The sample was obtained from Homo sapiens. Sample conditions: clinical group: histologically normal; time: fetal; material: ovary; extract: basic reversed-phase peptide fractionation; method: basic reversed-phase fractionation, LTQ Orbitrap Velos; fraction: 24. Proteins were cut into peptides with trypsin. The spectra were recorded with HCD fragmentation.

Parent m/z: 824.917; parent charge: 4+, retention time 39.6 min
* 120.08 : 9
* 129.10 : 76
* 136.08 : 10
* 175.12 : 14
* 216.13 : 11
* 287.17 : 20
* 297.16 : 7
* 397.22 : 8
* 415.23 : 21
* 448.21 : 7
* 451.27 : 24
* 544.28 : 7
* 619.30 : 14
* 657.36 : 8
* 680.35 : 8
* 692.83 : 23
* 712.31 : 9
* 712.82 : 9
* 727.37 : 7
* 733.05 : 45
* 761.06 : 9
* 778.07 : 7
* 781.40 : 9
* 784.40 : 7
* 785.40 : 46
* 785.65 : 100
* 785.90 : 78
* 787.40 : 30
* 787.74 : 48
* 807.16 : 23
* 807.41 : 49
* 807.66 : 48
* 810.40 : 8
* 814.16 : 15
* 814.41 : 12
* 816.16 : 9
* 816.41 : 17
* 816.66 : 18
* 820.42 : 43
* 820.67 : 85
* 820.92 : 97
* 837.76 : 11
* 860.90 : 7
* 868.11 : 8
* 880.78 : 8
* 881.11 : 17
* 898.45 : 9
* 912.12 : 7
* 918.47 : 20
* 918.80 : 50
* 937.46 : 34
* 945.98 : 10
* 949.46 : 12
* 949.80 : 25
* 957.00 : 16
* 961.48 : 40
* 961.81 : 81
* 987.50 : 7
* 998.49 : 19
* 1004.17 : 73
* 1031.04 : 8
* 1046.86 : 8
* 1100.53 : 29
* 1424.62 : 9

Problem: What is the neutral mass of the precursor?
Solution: Mass (neutral) 3295.639 Da, computed as (m/z − 1.00728) × 4.

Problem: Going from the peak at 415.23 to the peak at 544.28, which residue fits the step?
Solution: With a residue mass of 129.04, glutamate (E) matches the gap of 129.05.

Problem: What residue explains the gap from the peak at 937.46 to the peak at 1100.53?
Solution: That is a gap of 163.07, so it matches tyrosine (Y) (residue mass 163.06).

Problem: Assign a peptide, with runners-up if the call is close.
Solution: ASKQELETELERLKQEFHYIEEDLYR
ID confidence: high

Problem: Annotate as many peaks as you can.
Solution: Imm-F = 120.08, Imm-Y = 136.08, y(1) = 175.12, int. SK = 216.13, b(3) = 287.17, b(4)-H2O = 397.22, b(4) = 415.23, y(3) = 451.27, b(5) = 544.28, y(9)(2+) = 619.30, b(6) = 657.36, y(15)(3+) = 680.35, y(10)(2+) = 692.83, b(18)(3+) = 733.05, y(17)(3+) = 761.06, y(24)(4+) = 785.40, y(24)(4+) isotope = 785.65, y(24)(4+) 2nd isotope = 785.90, b(19)(3+) = 787.40, b(19)(3+) isotope = 787.74, y(25)(4+) = 807.16, y(25)(4+) isotope = 807.41, y(25)(4+) 2nd isotope = 807.66, precursor-H2O(4+) = 820.42, precursor-NH3(4+) = 820.67, precursor-NH3(4+) isotope = 820.92, y(19)(3+) = 837.76, b(21)(3+) = 868.11, y(20)(3+) = 880.78, y(20)(3+) isotope = 881.11, y(21)(3+) = 918.47, y(21)(3+) isotope = 918.80, y(7) = 937.46, b(23)(3+) = 949.46, b(23)(3+) isotope = 949.80, b(16)(2+) = 957.00, y(22)(3+) = 961.48, y(22)(3+) isotope = 961.81, b(9)-H2O = 998.49, y(23)(3+) = 1004.17, y(24)(3+) = 1046.86, y(8) = 1100.53